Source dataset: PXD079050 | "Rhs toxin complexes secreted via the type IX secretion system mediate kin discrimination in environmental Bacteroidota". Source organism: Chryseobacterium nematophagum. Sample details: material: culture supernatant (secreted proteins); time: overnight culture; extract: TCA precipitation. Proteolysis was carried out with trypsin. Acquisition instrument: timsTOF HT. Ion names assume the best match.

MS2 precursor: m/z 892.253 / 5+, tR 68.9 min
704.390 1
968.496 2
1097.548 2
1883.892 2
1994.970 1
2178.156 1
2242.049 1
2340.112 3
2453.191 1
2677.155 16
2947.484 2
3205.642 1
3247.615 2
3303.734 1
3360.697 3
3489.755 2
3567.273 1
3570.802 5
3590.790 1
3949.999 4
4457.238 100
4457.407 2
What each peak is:
m/z 4457.238: p
m/z 3949.999: y34
m/z 3360.697: b30
m/z 3247.615: b29
m/z 3489.755: b31
m/z 968.496: y8
m/z 2947.484: b27
m/z 1097.548: y9
m/z 3590.790: b32
m/z 2178.156: y18
m/z 1994.970: b18
m/z 3303.734: y28
m/z 704.390: y6
Candidate: AADHIGSVHHEVHFTVQEGLDAIRDVIYHLETYDVTTIR
Confidence: probable
PTMs: none | Elemental formula: C198H302N56O62 | Calculated mass: 4456.2200 Da | Intensity explained: 79% | Bond coverage: 10 of 38 | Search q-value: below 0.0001 | Stretches of unproven order: A1-I5, G6-E11, V12-E18, G19-D21, A22-I27, Y28-H29, D34-R39